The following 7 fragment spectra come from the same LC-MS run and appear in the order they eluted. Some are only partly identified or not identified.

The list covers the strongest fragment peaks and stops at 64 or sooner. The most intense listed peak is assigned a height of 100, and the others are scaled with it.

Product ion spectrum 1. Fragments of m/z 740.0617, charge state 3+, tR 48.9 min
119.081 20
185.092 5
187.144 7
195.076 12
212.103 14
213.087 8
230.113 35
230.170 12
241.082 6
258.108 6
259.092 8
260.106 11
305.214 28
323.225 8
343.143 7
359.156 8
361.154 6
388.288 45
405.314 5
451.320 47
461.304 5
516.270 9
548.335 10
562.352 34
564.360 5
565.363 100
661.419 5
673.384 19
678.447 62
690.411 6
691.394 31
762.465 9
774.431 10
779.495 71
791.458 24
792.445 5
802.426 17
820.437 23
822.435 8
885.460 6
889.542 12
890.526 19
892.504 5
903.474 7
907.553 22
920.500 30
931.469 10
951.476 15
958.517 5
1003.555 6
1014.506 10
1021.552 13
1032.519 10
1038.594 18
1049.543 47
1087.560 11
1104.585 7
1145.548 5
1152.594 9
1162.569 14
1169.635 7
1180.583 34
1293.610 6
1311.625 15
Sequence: TQEK(+304.21)EEMMQTLNK(+304.21) (0.98)
PTMs: a TMTpro tag on K4 and a TMTpro tag on K13 | Theoretical neutral mass: 2217.1630 Da | Error: +0.1 ppm | Explained intensity: 80% | Bond coverage: 11 of 12 | Taxon: Rattus norvegicus | Measured neutral mass: 2217.163 Da
Peaks accounted for: 565.363 (y2+), 779.495 (y4+), 678.447 (y3+), 1049.543 (b6+), 451.320 (y1+), 230.113 (b2+), 1180.583 (b7+), 562.352 (internal EK(+304.21)), 691.394 (internal EK(+304.21)E), 920.500 (b5+), 305.214 (whole tag), 791.458 (b4+), 820.437 (internal EK(+304.21)EE), 907.553 (y5+), 673.384 (internal EK(+304.21)E-H2O), 890.526 (y5-NH3+), 1038.594 (y6+), 1311.625 (b8+), 1162.569 (b7-H2O+), 212.103 (b2-H2O+), 1021.552 (a6+), 889.542 (y5-H2O+), 260.106 (internal MQ), 774.431 (b4-NH3+), 548.335 (y2-NH3+), 1032.519 (b6-NH3+), 1152.594 (a7+), 516.270 (b6-H2O++), 762.465 (y4-NH3+), 259.092 (internal EE), 822.435 (internal K(+304.21)EEM), 359.156 (b3+), 213.087 (b2-NH3+), 1169.635 (y7+), 903.474 (b5-NH3+), 343.143 (internal MQT-H2O), 241.082 (internal EE-H2O), 361.154 (internal MQT), 690.411 (internal QEK(+304.21)), 258.108 (internal QE), 1293.610 (b8-H2O+), 892.504 (a5+), 661.419 (y3-NH3+)

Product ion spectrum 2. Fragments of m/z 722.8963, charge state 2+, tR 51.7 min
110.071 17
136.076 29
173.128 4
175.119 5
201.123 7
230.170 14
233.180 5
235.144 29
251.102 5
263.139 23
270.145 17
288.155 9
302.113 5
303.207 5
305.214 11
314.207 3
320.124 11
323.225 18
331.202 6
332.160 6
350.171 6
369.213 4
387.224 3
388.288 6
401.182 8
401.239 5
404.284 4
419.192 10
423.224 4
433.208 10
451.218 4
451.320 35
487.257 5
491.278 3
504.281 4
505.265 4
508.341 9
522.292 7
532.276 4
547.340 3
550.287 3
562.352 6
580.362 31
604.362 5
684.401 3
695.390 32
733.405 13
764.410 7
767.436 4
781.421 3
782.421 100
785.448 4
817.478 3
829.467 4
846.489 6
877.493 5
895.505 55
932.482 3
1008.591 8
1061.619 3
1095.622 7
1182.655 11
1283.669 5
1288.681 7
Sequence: VYSSLLSDEK(+304.21) (0.99)
PTMs: a TMTpro tag on K10 | Theoretical neutral mass: 1443.7782 Da | Error: -0.1 ppm | Explained intensity: 69% | Bond coverage: 8 of 9 | Measured neutral mass: 1443.778 Da
Peaks accounted for: 782.421 (y4+), 895.505 (y5+), 451.320 (y1+), 695.390 (y3+), 580.362 (y2+), 235.144 (a2+), 136.076 (immonium Y), 263.139 (b2+), 270.145 (internal SSL-H2O), 305.214 (whole tag), 1182.655 (y8+), 419.192 (b4-H2O+), 288.155 (internal SSL), 1008.591 (y6+), 764.410 (y4-H2O+), 201.123 (internal SL), 522.292 (a5+), 1095.622 (y7+), 332.160 (b3-H2O+), 350.171 (b3+), 562.352 (y2-H2O+), 877.493 (y5-H2O+), 401.239 (internal SSLL), 251.102 (internal YS), 532.276 (b5-H2O+), 173.128 (internal SL-CO), 451.218 (internal YSSL), 314.207 (internal SLL), 550.287 (b5+)

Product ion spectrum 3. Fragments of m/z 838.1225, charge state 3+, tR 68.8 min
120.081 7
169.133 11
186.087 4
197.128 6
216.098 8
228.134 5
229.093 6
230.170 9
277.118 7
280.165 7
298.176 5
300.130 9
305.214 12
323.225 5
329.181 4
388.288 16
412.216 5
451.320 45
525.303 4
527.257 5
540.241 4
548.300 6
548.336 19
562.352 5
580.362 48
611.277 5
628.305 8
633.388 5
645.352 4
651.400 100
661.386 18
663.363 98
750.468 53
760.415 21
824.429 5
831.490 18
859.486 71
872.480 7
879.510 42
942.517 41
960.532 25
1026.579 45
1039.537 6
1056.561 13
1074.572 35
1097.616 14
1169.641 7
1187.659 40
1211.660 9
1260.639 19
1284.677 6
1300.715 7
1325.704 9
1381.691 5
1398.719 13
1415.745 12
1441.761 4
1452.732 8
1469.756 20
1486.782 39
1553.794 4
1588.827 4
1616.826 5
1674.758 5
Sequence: K(+304.21)DDPVTNLNNAFEVAEK(+304.21) (0.99)
PTMs: a TMTpro tag on K1 and a TMTpro tag on K17 | Theoretical neutral mass: 2511.3466 Da | Error: -0.4 ppm | Explained intensity: 87% | Bond coverage: 15 of 16 | Measured neutral mass: 2511.346 Da
Peaks accounted for: 651.400 (y3+), 663.363 (b3+), 859.486 (b5+), 750.468 (y4+), 580.362 (y2+), 451.320 (y1+), 1026.579 (y6+), 879.510 (y5+), 942.517 (b6-H2O+), 1187.659 (b8+), 1486.782 (b11+), 1074.572 (b7+), 960.532 (b6+), 760.415 (b4+), 1469.756 (b11-NH3+), 548.336 (b2+), 831.490 (a5+), 1097.616 (y7+), 1056.561 (b7-H2O+), 1398.719 (b10-NH3+), 1415.745 (b10+), 305.214 (whole tag), 169.133 (internal PV-CO), 1325.704 (y9+), 1211.660 (y8+), 300.130 (internal NNA), 216.098 (internal TN), 1169.641 (b8-H2O+), 280.165 (internal PVT-H2O), 120.081 (immonium F), 277.118 (internal FE), 1284.677 (b9-NH3+), 197.128 (internal PV), 229.093 (internal NN), 562.352 (y2-H2O+), 412.216 (internal PVTN), 1616.826 (b12-NH3+), 228.134 (internal NL), 633.388 (y3-H2O+), 298.176 (internal PVT), 329.181 (internal TNL), 645.352 (b3-H2O+), 186.087 (internal NA), 525.303 (internal PVTNL)

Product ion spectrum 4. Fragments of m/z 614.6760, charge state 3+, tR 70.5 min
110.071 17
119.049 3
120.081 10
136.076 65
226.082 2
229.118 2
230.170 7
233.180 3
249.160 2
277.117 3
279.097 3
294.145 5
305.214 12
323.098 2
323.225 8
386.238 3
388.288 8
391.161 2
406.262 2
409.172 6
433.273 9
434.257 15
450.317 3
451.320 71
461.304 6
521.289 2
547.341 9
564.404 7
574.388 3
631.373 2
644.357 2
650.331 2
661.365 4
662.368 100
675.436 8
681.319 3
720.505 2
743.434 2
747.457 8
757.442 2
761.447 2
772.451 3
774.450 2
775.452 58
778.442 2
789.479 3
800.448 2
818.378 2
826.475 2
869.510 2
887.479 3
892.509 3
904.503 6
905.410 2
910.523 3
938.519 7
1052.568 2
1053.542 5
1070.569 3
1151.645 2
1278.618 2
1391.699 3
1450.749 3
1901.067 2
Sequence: (+304.21)-ELDLYDN(-17.03)QIK(+304.21) (0.50); else (+304.21)-ELDLYDNQ(-17.03)IK(+304.21) (0.20)
These differ only in where the modification sits.
Measured neutral mass: 1841.006 Da
Peaks accounted for (first sequence): 662.368 (b3+), 451.320 (y1+), 136.076 (immonium Y), 775.452 (b4+), 434.257 (b1+), 305.214 (whole tag), 547.341 (b2+), 747.457 (a4+), 675.436 (y3-NH3+), 938.519 (b5+), 564.404 (y2+), 904.503 (y5+), 1053.542 (b6+), 1391.699 (b9+), 279.097 (internal YD), 910.523 (a5+), 887.479 (y5-NH3+), 789.479 (y4+), 772.451 (y4-NH3+), 757.442 (b4-H2O+), 406.262 (a1+), 644.357 (b3-H2O+), 229.118 (internal LD), 1278.618 (b8+), 226.082 (internal N(-17.03)Q)

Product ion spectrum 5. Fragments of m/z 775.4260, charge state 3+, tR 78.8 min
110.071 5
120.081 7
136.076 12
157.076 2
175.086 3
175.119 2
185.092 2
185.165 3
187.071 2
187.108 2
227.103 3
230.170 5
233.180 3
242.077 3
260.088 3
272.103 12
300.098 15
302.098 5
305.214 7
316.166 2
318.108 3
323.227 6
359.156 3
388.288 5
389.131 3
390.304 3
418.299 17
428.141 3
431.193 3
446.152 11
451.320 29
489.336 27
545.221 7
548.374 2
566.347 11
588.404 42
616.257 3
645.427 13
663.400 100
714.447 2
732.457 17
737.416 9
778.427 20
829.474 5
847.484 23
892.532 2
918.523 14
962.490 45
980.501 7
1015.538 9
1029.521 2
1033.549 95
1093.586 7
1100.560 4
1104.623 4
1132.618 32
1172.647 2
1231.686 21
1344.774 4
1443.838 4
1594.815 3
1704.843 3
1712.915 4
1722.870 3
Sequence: (+304.21)-IAVGSDADVVIW(+15.99)DPDK(+304.21) (0.90)
PTMs: a TMTpro tag on the N-terminus, oxidation on W12 and a TMTpro tag on K16 | Theoretical neutral mass: 2323.2557 Da | Error: +0.2 ppm | Explained intensity: 80% | Bond coverage: 15 of 15 | Taxon: Rattus norvegicus | Measured neutral mass: 2323.256 Da
Peaks accounted for: 663.400 (y3+), 1033.549 (b8+), 962.490 (y5-H2O+), 588.404 (b3+), 1132.618 (b9+), 451.320 (y1+), 489.336 (b2+), 847.484 (b6+), 1231.686 (b10+), 778.427 (y4+), 418.299 (b1+), 732.457 (b5+), 918.523 (b7+), 645.427 (b4+), 566.347 (y2+), 1015.538 (b8-H2O+), 305.214 (whole tag), 980.501 (y5+), 1093.586 (y6+), 302.098 (internal DAD), 829.474 (b6-H2O+), 1344.774 (b11+), 1104.623 (a9+), 260.088 (internal GSD), 389.131 (internal SDAD), 242.077 (internal GSD-H2O), 359.156 (internal VGSD), 318.108 (internal W(+15.99)D), 390.304 (a1+), 431.193 (internal IW(+15.99)D), 187.071 (internal DA), 316.166 (internal IW(+15.99)), 714.447 (b5-H2O+)

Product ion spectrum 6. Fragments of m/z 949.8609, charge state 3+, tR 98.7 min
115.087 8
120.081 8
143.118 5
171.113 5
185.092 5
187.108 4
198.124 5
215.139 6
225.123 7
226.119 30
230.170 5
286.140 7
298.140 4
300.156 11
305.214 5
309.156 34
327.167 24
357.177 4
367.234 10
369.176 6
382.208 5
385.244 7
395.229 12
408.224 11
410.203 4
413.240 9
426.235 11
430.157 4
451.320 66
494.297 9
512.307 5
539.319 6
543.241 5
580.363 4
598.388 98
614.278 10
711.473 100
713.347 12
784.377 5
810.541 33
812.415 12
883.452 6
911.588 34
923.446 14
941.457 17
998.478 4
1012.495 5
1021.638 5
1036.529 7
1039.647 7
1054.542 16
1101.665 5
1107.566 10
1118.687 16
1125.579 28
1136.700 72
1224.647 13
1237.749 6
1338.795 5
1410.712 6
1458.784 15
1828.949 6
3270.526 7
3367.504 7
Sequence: ELGLVDGQELAVADVTTPQTVLFK(+304.21) (0.99)
PTMs: a TMTpro tag on K24 | Theoretical neutral mass: 2846.5602 Da | Error: +0.2 ppm | Explained intensity: 84% | Bond coverage: 18 of 23 | Taxon: Rattus norvegicus | Measured neutral mass: 2846.561 Da
Peaks accounted for: 711.473 (y3+), 598.388 (y2+), 1136.700 (y7+), 451.320 (y1+), 911.588 (y5+), 309.156 (internal TPQ-H2O), 810.541 (y4+), 226.119 (internal PQ), 1125.579 (b11+), 327.167 (internal TPQ), 941.457 (b9+), 1118.687 (y7-H2O+), 1054.542 (b10+), 923.446 (b9-H2O+), 1224.647 (b12+), 395.229 (b4-H2O+), 812.415 (b8+), 426.235 (internal PQTV), 300.156 (b3+), 1107.566 (b11-H2O+), 413.240 (b4+), 494.297 (b5-H2O+), 120.081 (immonium F), 286.140 (internal VAD), 385.244 (a4+), 225.123 (b2-H2O+), 1039.647 (y6+), 1036.529 (b10-H2O+), 1237.749 (y8+), 1410.712 (b14+), 215.139 (a2+), 539.319 (internal PQTVL), 171.113 (internal LG), 1338.795 (y9+), 1021.638 (y6-H2O+), 198.124 (internal PQ-CO), 512.307 (b5+), 305.214 (whole tag), 143.118 (internal LG-CO), 357.177 (internal AVAD), 430.157 (internal DGQE)

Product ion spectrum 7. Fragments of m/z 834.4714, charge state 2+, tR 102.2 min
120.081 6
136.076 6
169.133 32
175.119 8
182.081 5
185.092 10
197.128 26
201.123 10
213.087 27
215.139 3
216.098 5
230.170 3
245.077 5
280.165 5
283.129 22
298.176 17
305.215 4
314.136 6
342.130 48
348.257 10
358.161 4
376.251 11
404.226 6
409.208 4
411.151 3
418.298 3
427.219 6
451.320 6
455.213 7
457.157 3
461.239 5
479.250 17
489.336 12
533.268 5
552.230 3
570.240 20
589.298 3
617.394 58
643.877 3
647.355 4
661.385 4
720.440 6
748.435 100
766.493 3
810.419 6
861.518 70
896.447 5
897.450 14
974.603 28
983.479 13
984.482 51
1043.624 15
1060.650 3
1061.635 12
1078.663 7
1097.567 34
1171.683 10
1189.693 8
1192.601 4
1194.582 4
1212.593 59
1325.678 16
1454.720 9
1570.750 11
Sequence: (+304.21)-ALQMILSQPVTY (0.99)
PTMs: a TMTpro tag on the N-terminus | Theoretical neutral mass: 1666.9289 Da | Error: -0.4 ppm | Explained intensity: 53% | Bond coverage: 10 of 11 | Measured neutral mass: 1666.928 Da
Peaks accounted for: 748.435 (b4+), 861.518 (b5+), 617.394 (b3+), 169.133 (internal PV-CO), 974.603 (b6+), 197.128 (internal PV), 283.129 (y2+), 298.176 (internal PVT), 479.250 (y4+), 1043.624 (b7-H2O+), 489.336 (b2+), 1061.635 (b7+), 376.251 (b1+), 1171.683 (b8-H2O+), 201.123 (internal LS), 348.257 (a1+), 1189.693 (b8+), 136.076 (immonium Y), 720.440 (a4+), 461.239 (y4-H2O+), 216.098 (internal SQ), 182.081 (y1+), 280.165 (internal PVT-H2O), 305.215 (whole tag), 589.298 (y5-H2O+)

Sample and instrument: Sampled organism(s): Rattus norvegicus. Recorded for this sample: material: hippocampus; time: young adult (8 weeks old at start); tmt mix: ethanol gavage and water gavage rats; fraction: 20. The proteins were cleaved with trypsin. These spectra were measured on Q Exactive HF.